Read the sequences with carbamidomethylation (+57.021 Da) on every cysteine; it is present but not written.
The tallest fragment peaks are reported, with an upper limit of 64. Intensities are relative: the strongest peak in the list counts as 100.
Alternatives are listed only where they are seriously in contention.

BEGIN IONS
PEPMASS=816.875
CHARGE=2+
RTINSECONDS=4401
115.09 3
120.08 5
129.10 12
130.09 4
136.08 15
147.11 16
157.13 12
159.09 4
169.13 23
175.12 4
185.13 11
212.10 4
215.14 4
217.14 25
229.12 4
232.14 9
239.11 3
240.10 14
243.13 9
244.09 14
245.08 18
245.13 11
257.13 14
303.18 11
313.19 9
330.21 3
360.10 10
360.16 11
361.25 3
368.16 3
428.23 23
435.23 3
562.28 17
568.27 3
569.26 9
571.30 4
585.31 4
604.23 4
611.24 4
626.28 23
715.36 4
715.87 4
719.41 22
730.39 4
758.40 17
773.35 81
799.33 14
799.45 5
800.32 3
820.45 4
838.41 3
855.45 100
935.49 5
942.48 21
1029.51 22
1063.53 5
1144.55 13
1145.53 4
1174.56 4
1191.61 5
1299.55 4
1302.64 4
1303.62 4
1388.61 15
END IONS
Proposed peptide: LMDEDSSPPVCVAGR
Certainty: very strong
Mods: only the fixed ones
Chemical formula: C66H109N19O25S2
Intensity explained: 44%
Bond coverage: 11 of 14
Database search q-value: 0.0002
Taxon: Nematostella vectensis
Peak annotations: 175.12 is y1+, 217.14 is a2+, 232.14 is y2+, 245.08 is internal DE, 245.13 is b2+, 303.18 is y3+, 360.10 is internal DED, 360.16 is b3+, 428.23 is y8++, 562.28 is y5+, 604.23 is b5+, 758.40 is y7+, 855.45 is y8+, 942.48 is y9+, 1029.51 is y10+, 1144.55 is y11+, 1388.61 is y13+

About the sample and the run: The sample under study is from Nematostella vectensis. Conditions of this sample: material: whole polyps (3 females pooled); strain: North Carolina population; treatment: control (20 °C, normal conditions). Digestion enzyme: trypsin. How were the spectra acquired? On Q Exactive, using HCD.